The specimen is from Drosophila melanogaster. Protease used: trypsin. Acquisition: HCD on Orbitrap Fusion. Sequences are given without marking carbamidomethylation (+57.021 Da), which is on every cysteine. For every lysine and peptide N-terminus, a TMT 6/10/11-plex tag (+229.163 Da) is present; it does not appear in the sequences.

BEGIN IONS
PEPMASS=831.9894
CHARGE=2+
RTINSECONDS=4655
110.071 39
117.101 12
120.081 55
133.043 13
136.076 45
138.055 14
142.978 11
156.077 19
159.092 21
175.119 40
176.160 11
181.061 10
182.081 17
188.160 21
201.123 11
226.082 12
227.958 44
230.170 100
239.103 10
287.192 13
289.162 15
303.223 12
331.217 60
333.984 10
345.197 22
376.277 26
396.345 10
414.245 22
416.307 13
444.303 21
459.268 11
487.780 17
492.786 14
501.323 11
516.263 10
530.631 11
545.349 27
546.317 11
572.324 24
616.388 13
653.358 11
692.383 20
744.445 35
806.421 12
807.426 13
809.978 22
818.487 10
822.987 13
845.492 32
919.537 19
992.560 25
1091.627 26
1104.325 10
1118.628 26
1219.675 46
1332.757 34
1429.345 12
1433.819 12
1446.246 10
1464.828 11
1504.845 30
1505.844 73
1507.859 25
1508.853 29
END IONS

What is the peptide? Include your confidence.
TITAQTFVIAVGGR (confident)

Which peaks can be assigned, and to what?
175.12 → y1
289.16 → y3
459.27 → y5
818.49 → y8
919.54 → y9
1118.63 → y11
1219.68 → y12
1332.76 → y13
331.22 → b1
444.30 → b2
545.35 → b3
616.39 → b4
744.45 → b5
845.49 → b6
992.56 → b7
1091.63 → b8
303.22 → a1
416.31 → a2
822.99 → precursor-H2O²⁺
120.08 → immonium F
230.17 → cleaved tag

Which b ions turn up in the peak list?
b1, b2, b3, b4, b5, b6, b7 and b8.

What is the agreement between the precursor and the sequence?
The computed m/z is 831.9906; the error is therefore -1.5 ppm.

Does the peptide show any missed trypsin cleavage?
None were missed.